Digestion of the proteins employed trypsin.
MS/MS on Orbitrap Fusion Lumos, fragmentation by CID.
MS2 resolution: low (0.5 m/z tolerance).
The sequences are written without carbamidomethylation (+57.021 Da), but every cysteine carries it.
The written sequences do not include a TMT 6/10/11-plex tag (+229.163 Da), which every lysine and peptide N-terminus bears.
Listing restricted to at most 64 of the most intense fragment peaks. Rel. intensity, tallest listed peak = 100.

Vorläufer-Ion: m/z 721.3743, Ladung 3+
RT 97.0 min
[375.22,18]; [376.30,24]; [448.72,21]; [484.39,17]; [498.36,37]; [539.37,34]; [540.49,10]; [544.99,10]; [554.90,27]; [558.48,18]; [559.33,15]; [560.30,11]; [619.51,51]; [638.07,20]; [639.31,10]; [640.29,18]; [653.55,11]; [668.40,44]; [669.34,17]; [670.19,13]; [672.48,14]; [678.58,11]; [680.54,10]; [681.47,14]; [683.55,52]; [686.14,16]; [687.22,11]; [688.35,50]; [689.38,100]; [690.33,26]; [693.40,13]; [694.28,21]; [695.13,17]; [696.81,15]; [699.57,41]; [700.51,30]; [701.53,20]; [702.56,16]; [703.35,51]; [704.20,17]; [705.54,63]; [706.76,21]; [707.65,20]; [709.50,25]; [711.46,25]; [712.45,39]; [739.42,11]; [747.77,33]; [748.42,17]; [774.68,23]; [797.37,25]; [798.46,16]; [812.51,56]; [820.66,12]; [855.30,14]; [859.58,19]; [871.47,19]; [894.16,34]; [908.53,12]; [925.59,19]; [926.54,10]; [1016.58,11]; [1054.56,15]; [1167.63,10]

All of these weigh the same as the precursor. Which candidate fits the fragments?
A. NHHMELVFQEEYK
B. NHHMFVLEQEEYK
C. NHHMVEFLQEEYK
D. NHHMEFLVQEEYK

Answer: B
Matches among the b and y ions: 12 for A, 17 for B, 12 for C and 12 for D.

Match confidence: near certain, 99%
Identified fragments: 812.51 is b11^2+; 683.55 is b9^2+; 619.51 is b8^2+; 668.40 is y3; 498.36 is b6^2+; 894.16 is b12^2+; 539.37 is y2; 747.77 is b10^2+; 554.90 is b7^2+; 797.37 is y4; 376.30 is y1; 448.72 is b5^2+; 925.59 is y5; 375.22 is b4^2+; 669.34 is y3 iso1; 798.46 is y4 iso1; 1054.56 is y6; 540.49 is y2 iso1; 1167.63 is y7; 926.54 is y5 iso1